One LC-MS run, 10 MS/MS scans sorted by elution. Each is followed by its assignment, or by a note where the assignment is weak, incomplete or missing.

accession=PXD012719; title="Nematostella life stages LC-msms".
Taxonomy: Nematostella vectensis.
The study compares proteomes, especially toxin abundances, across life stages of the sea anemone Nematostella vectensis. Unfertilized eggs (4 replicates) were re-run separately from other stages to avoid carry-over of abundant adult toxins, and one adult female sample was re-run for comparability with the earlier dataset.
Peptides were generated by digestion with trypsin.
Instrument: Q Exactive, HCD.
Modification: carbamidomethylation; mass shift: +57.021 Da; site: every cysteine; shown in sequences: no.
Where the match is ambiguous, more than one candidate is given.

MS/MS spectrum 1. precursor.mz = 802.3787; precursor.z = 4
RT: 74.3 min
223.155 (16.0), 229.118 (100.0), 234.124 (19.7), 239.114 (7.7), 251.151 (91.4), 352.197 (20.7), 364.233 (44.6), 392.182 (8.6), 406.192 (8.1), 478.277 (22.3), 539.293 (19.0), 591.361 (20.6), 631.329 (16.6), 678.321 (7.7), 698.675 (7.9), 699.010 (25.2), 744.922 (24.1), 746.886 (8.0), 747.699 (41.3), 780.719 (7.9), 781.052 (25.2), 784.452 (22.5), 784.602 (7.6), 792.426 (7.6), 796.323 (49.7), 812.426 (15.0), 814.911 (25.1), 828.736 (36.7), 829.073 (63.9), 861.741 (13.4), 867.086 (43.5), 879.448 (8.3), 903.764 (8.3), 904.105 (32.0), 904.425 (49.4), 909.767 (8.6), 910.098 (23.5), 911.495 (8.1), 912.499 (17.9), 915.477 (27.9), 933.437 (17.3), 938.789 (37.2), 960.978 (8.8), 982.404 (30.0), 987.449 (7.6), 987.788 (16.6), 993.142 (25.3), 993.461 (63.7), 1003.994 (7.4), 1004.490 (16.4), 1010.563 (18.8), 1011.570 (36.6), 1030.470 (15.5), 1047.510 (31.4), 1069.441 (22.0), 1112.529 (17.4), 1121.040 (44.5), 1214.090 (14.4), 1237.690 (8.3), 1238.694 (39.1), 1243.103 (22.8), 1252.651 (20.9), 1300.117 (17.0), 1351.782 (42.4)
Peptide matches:
  VEYSQDGSVFSSYQHNGKDVIFTGNRDR as its M+1 isotope, probability 0.90
Chemical formula: C138H205N41O48 | Explained intensity: 37% | Protein match: F5/8 type C domain-containing protein (NEMVEDRAFT_v1g129973, A7SSH2) | Organism: Nematostella vectensis
Ion assignments: 229.118 is b2, 829.073 is y22³⁺ iso1, 1121.040 is y19²⁺, 867.086 is y23³⁺, 747.699 is y19³⁺, 828.736 is y22³⁺, 1047.510 is y18²⁺, 699.010 is y18³⁺ iso1, 781.052 is y20³⁺ iso1, 814.911 is y14²⁺, 910.098 is y24³⁺ iso1, 539.293 is y9²⁺, 1112.529 is y19-NH3²⁺, 1300.117 is y23²⁺, 1004.490 is y17²⁺ iso1, 1214.090 is y21²⁺, 909.767 is y24³⁺, 392.182 is b3, 780.719 is y20³⁺, 698.675 is y18³⁺, 1003.994 is y17²⁺

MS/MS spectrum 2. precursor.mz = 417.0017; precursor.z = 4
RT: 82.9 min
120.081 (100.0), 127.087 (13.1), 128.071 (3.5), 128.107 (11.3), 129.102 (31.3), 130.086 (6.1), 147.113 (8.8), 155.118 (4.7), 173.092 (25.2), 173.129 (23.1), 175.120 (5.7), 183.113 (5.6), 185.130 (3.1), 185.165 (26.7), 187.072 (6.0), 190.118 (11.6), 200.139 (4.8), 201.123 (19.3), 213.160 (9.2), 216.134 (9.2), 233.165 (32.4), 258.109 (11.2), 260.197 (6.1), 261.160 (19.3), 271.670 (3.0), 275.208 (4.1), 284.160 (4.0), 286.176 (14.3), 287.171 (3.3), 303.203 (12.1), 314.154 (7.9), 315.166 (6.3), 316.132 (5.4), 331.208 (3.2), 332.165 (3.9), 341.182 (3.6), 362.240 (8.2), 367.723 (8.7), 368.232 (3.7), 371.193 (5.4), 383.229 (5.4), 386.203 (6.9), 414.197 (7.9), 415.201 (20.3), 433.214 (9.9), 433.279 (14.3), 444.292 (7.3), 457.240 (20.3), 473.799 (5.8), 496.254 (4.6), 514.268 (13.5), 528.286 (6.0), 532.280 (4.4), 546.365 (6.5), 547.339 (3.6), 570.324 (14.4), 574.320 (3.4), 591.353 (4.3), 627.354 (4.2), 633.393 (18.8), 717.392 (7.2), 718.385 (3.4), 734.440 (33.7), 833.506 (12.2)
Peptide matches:
  AKDAAIFLVTSLASKK as its M+2 isotope, probability 0.99
Chemical formula: C76H131N19O22 | Explained intensity: 68% | Protein match: Exportin-2 (NEMVEDRAFT_v1g185581, A7S4K7) | Organism: Nematostella vectensis
Ion assignments: 120.081 is Imm-F, 734.440 is y7, 233.165 is internal IF-CO, 129.102 is y1-H2O, 185.165 is internal LV-CO, 173.129 is internal VT-CO, 457.240 is b5, 201.123 is internal VT, 261.160 is internal IF, 633.393 is y6, 570.324 is b6, 433.279 is y4, 833.506 is y8, 258.109 is internal DAA, 213.160 is internal LV, 216.134 is internal SK, 147.113 is y1, 367.723 is y7²⁺, 362.240 is y3, 717.392 is b7, 386.203 is b4, 546.365 is y5, 315.166 is b3, 130.086 is y1-NH3, 187.072 is internal DA, 473.799 is y9²⁺, 183.113 is b2-NH3, 371.193 is internal DAAI, 200.139 is b2, 275.208 is y2, 547.339 is y10²⁺, 287.171 is a3, 185.130 is internal AI

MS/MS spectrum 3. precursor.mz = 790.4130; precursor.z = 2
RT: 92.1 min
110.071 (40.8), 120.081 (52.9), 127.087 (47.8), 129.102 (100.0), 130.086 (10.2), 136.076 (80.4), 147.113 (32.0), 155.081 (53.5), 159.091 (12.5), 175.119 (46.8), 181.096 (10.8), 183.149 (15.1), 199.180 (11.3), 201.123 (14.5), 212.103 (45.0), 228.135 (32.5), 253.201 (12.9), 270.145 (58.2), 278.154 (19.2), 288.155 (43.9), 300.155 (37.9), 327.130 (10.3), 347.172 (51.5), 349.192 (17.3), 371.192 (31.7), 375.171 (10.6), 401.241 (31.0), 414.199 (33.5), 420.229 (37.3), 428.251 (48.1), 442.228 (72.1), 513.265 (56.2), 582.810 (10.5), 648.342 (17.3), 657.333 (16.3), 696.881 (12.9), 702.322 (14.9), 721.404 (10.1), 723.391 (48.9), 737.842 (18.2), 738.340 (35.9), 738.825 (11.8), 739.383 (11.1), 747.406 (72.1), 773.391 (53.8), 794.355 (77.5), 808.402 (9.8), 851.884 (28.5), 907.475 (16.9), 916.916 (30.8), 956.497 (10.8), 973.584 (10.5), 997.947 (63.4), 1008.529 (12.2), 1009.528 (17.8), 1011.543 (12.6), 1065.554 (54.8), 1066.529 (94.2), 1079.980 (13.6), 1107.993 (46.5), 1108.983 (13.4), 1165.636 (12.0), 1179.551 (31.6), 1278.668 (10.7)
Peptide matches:
  ADINVGTHITSFFR as its M+2 isotope, probability 0.99
Chemical formula: C71H108N20O21 | Explained intensity: 20% | Protein match: Cleavage and polyadenylation specificity factor subunit 1 (NEMVEDRAFT_v1g191927, A7SP44) | Organism: Nematostella vectensis
Ion assignments: 513.265 is b5, 1065.554 is y9, 120.081 is Imm-F, 175.119 is y1, 110.071 is Imm-H, 300.155 is b3, 414.199 is b4, 1009.528 is y8 iso1, 907.475 is y7, 657.333 is y5, 1008.529 is y8, 1278.668 is y11, 582.810 is y10²⁺, 808.402 is b8

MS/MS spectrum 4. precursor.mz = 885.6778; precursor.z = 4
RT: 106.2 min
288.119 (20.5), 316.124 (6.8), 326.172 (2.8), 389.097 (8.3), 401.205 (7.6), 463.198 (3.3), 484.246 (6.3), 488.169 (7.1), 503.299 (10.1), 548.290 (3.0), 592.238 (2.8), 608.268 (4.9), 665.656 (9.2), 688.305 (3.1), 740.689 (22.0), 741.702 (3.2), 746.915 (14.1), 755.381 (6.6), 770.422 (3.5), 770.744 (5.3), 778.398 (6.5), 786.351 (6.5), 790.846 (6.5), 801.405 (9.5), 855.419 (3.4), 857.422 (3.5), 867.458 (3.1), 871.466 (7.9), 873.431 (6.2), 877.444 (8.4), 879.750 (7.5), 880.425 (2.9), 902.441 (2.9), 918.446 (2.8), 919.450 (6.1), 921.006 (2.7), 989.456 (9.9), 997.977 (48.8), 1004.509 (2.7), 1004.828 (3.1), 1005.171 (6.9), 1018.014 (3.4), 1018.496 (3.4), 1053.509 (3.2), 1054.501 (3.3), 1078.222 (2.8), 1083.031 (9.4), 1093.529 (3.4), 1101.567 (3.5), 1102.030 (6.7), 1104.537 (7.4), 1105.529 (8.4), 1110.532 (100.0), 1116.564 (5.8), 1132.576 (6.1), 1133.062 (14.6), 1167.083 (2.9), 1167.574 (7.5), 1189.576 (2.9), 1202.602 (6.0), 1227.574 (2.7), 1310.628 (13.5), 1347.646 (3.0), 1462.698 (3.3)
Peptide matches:
  SNNFELTLSEAIPQPNAHLDKDWYHDNLTR as its M+1 isotope, probability 0.90
Chemical formula: C156H232N44O51 | Explained intensity: 59% | Protein match: Phosphoinositide phospholipase C (NEMVEDRAFT_v1g124290, A7SMY6) | Organism: Nematostella vectensis
Ion assignments: 1110.532 is y18²⁺, 997.977 is y16²⁺, 740.689 is y18³⁺, 288.119 is internal SEA, 1310.628 is y22²⁺, 503.299 is y4, 989.456 is b9-NH3, 665.656 is y16³⁺, 401.205 is internal LSEA, 1104.537 is y8, 316.124 is b3, 1102.030 is y18-NH3²⁺, 755.381 is y6, 778.398 is y19³⁺, 919.450 is b8, 1202.602 is y20²⁺, 1462.698 is y11, 463.198 is b4, 1053.509 is y17-NH3²⁺, 688.305 is b6-NH3, 1347.646 is y10, 902.441 is b8-NH3, 1167.083 is y19²⁺, 592.238 is b5, 918.446 is y7

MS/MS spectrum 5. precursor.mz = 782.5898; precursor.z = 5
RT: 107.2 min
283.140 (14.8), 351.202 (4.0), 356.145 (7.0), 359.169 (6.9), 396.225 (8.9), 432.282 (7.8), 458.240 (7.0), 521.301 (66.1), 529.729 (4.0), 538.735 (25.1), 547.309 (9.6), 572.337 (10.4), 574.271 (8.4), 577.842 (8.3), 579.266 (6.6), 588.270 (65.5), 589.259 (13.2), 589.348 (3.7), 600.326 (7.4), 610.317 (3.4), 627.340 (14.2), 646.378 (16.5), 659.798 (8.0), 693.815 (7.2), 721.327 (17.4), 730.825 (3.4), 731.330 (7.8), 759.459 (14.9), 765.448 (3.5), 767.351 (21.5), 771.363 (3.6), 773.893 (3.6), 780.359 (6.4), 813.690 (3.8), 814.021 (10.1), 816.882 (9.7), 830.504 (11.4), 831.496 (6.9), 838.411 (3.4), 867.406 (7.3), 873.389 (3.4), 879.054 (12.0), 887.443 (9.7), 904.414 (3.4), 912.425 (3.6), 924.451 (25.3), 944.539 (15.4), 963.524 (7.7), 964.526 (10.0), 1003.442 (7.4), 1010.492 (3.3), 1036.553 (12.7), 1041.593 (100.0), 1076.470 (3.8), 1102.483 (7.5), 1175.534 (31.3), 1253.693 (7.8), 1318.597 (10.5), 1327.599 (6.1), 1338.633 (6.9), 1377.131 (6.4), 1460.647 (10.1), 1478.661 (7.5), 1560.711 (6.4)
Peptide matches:
  HKNPEDPEEVPGGFVSDCNKDSLTVIPNALVDITAK as its M+3 isotope, probability 0.55
  HKNPEDPEEVPGGFVSDCN(+0.98)KDSLTVIPNALVDITAK as its M+2 isotope, probability 0.30
The 1 Da shift has two readings: isotope or deamidation.
Protein match: Probable glutamine--tRNA ligase (NEMVEDRAFT_v1g167786, A7S8N2) | Organism: Nematostella vectensis
Ion assignments (top candidate): 1041.593 is y10, 521.301 is y10²⁺, 588.270 is b10²⁺, 1175.534 is b10, 538.735 is b9²⁺, 767.351 is b14²⁺, 721.327 is b6, 646.378 is y6, 944.539 is y9, 759.459 is y7, 283.140 is internal PNA, 1036.553 is y19²⁺, 830.504 is y8, 1318.597 is b24-NH3²⁺, 814.021 is b22³⁺ iso1, 816.882 is b15²⁺, 547.309 is y5, 396.225 is internal IPNA, 577.842 is y11²⁺, 432.282 is y4, 693.815 is b13²⁺, 458.240 is internal PGGFV, 356.145 is internal PEE, 359.169 is internal PGGF, 579.266 is b10-H2O²⁺, 529.729 is b9-H2O²⁺, 1076.470 is b9, 813.690 is b22³⁺, 610.317 is internal PNALVD

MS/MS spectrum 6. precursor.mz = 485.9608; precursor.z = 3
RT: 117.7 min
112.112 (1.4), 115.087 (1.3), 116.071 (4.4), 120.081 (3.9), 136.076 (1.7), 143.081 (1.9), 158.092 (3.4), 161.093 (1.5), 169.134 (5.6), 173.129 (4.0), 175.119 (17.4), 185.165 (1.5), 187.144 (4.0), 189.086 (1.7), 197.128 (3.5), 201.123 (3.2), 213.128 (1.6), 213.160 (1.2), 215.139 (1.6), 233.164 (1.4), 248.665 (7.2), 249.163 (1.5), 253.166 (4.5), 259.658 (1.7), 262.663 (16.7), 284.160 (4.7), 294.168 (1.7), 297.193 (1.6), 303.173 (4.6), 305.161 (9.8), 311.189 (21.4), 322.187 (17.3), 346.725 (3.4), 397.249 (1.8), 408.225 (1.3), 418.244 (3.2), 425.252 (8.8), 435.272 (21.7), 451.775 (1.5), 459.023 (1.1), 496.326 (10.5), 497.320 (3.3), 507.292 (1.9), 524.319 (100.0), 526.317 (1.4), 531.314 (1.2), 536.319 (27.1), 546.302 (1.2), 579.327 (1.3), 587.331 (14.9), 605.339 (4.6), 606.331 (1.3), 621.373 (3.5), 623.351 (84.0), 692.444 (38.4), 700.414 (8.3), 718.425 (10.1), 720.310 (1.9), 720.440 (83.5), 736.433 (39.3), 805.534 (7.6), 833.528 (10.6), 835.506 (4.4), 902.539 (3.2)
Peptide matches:
  (+26.02)-LREVPVLSTLFR, probability 0.80
Ion assignments: 524.319 is b4, 623.351 is y5, 720.440 is b6, 736.433 is y6, 692.444 is a6, 536.319 is y4, 435.272 is y3, 311.189 is b5²⁺, 175.119 is y1, 322.187 is y2, 262.663 is b4²⁺, 833.528 is b7, 496.326 is a4, 718.425 is y6-H2O, 305.161 is y2-NH3, 425.252 is b3, 805.534 is a7, 169.134 is internal VP-CO, 605.339 is y5-H2O, 303.173 is y5-H2O²⁺, 835.506 is y7, 173.129 is internal LS-CO, 187.144 is internal TL-CO, 120.081 is Imm-F, 621.373 is b5, 197.128 is internal VP, 158.092 is y1-NH3, 201.123 is internal LS, 418.244 is y3-NH3, 902.539 is b8-H2O, 507.292 is b4-NH3, 189.086 is internal ST, 259.658 is y4-H2O²⁺, 213.128 is b3²⁺, 215.139 is internal TL, 185.165 is internal VL-CO, 161.093 is internal ST-CO, 451.775 is b8-H2O²⁺, 112.112 is a1, 408.225 is b3-NH3, 606.331 is y5-NH3, 213.160 is internal VL

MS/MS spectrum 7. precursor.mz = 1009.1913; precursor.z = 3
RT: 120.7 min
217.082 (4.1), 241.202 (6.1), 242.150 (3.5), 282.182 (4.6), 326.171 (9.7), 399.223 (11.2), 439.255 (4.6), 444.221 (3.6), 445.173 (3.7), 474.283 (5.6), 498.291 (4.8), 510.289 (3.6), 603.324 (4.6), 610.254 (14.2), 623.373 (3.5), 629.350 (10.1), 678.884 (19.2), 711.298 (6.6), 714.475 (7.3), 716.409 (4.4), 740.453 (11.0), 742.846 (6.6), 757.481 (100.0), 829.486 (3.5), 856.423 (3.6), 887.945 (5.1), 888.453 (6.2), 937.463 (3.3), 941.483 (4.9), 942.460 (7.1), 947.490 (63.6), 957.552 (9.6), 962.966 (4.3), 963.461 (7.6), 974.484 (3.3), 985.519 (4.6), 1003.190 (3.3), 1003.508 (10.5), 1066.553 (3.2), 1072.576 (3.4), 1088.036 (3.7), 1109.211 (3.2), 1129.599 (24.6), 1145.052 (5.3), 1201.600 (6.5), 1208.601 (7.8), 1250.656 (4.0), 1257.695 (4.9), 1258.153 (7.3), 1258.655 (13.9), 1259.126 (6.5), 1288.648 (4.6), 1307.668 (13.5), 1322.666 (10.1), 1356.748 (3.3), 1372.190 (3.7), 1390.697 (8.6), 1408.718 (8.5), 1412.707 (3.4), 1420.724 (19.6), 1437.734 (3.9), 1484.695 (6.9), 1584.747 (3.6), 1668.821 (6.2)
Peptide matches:
  ALPVEILNERDESSDVKGDQLIEWLR as its M+1 isotope, probability 0.99
Chemical formula: C132H214N36O45 | Explained intensity: 48% | Protein match: Uncharacterized protein (NEMVEDRAFT_v1g243529, A7S8B2) | Organism: Nematostella vectensis
Ion assignments: 947.490 is y24³⁺, 1129.599 is y9, 1420.724 is y24²⁺, 678.884 is y11²⁺, 1258.655 is y21²⁺ iso1, 1322.666 is y22²⁺, 629.350 is y10²⁺, 326.171 is internal PVE, 957.552 is y7, 1258.153 is y21²⁺, 1201.600 is y20²⁺, 888.453 is y15²⁺ iso1, 1668.821 is b15, 474.283 is y3, 1145.052 is y19²⁺, 887.945 is y15²⁺, 1257.695 is y10, 282.182 is b3, 439.255 is internal LPVE, 603.324 is y4, 716.409 is y5, 1250.656 is b11, 1372.190 is y23²⁺, 1088.036 is y18²⁺, 510.289 is b5, 829.486 is y6, 623.373 is b6, 1072.576 is y8, 1356.748 is y11, 1003.190 is precursor-NH3³⁺

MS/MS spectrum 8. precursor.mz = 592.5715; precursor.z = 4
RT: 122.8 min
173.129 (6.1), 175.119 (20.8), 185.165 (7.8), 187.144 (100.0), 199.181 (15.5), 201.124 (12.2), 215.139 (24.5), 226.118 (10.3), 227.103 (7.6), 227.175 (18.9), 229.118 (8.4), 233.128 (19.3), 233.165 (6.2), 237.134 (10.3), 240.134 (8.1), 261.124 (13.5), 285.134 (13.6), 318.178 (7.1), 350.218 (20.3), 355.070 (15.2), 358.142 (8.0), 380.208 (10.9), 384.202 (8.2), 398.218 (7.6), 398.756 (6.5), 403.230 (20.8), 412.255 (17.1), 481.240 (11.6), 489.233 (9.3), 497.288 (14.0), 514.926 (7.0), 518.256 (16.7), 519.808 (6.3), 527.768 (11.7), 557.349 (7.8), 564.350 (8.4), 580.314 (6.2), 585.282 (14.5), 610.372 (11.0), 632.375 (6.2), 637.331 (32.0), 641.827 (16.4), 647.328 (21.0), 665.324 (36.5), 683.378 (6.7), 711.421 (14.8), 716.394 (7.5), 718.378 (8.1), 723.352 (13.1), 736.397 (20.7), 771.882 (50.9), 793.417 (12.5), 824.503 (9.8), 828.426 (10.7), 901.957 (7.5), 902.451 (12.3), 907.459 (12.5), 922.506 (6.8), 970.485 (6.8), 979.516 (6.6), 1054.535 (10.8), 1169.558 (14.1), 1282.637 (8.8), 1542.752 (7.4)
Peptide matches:
  TLIVHFLPYLDFNKFDVER as its M+1 isotope, probability 0.99
Chemical formula: C114H168N26O29 | Explained intensity: 73% | Protein match: E3 ubiquitin-protein ligase UBR4 (NEMVEDRAFT_v1g183554, A7RYW5) | Organism: Nematostella vectensis
Ion assignments: 187.144 is a2, 771.882 is y12²⁺, 665.324 is y5, 215.139 is b2, 647.328 is y15³⁺, 175.119 is y1, 403.230 is y3, 350.218 is internal IVH, 233.128 is internal PY-CO, 227.175 is internal LI, 518.256 is y4, 641.827 is y10²⁺, 199.181 is internal LI-CO, 711.421 is b6, 585.282 is y9²⁺, 1169.558 is y9, 497.288 is internal IVHF, 285.134 is internal HF, 261.124 is internal PY, 723.352 is y11²⁺, 793.417 is y6, 907.459 is y7, 902.451 is y14²⁺ iso1, 201.124 is internal LD-CO, 527.768 is y8²⁺, 1054.535 is y8, 828.426 is y13²⁺, 237.134 is internal VH, 824.503 is b7, 489.233 is internal PYLD, 1282.637 is y10, 564.350 is b5, 229.118 is internal LD, 384.202 is internal VHF, 398.218 is internal HFL, 901.957 is y14²⁺, 1542.752 is y12, 514.926 is y12³⁺, 970.485 is y15²⁺

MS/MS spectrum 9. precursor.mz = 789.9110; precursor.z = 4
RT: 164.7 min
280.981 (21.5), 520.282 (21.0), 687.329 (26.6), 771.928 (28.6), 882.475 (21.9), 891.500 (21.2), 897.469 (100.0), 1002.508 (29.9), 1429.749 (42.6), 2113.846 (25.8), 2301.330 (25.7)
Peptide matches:
  FPDDVIPIIAANMDTIGTFELAQALSQHK as its M+1 isotope, probability 0.60
Ion assignments: 897.469 is b8, 1429.749 is y13, 1002.508 is y18²⁺, 771.928 is y14²⁺, 687.329 is b6, 882.475 is y8

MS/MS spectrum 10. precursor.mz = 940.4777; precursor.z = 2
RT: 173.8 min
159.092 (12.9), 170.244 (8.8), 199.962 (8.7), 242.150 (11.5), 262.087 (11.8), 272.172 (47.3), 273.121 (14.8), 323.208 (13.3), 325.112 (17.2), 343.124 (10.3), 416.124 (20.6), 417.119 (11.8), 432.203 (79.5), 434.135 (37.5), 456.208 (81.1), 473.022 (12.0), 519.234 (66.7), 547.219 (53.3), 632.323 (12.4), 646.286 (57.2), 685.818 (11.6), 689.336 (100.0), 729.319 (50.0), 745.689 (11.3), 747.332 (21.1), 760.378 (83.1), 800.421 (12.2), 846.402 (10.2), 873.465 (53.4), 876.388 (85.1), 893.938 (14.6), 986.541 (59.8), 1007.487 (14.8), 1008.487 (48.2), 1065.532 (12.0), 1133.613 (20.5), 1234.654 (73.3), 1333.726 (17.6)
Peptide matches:
  (+43.01)-ETCLVTFLLAGISCPR, probability 0.90
Chemical formula: C81H134N22O25S2 | Precursor mass error: +4.1 ppm | Explained intensity: 76% | Protein match: Staphylococcal nuclease domain-containing protein 1 (NEMVEDRAFT_v1g183195, A7RXU0) | Organism: Nematostella vectensis
Ion assignments: 689.336 is y6, 876.388 is b7-H2O, 760.378 is y7, 432.203 is y3, 1234.654 is y11, 519.234 is y4, 986.541 is y9, 646.286 is b5, 873.465 is y8, 547.219 is b4, 729.319 is b6-H2O, 272.172 is y2, 434.135 is b3, 747.332 is b6, 416.124 is b3-H2O, 1133.613 is y10, 1333.726 is y12, 1007.487 is b8, 632.323 is y5, 262.087 is internal TC, 242.150 is internal LAG